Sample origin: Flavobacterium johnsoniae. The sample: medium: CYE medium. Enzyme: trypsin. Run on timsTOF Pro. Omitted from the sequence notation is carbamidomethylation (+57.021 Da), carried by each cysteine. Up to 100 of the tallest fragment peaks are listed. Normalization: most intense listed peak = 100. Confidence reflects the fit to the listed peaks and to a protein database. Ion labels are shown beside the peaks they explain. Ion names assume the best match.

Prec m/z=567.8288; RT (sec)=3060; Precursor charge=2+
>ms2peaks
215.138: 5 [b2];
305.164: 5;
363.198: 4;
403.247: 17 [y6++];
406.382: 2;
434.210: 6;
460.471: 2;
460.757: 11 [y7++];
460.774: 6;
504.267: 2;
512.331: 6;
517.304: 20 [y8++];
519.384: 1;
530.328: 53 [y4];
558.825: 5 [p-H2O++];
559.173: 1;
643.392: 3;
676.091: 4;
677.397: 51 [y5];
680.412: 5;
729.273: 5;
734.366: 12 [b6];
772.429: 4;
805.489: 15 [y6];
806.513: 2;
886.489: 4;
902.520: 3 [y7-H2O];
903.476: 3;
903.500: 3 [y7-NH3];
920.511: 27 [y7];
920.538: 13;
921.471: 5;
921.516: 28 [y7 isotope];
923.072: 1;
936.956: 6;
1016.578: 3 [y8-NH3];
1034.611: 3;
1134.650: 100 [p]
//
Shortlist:
- TLDKFEIIR | 99%
Chemical formula: C52H87N13O15 | Calculated monoisotopic mass: 1133.6445 Da | Precursor error: -1.2 ppm | Bonds covered: 6 of 8 | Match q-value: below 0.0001 | Protein: Transcriptional regulator (BKM63_10570, A0A1J7BTN7) | Protein's organism: Flavobacterium johnsoniae | Precursor neutral mass: 1133.643 Da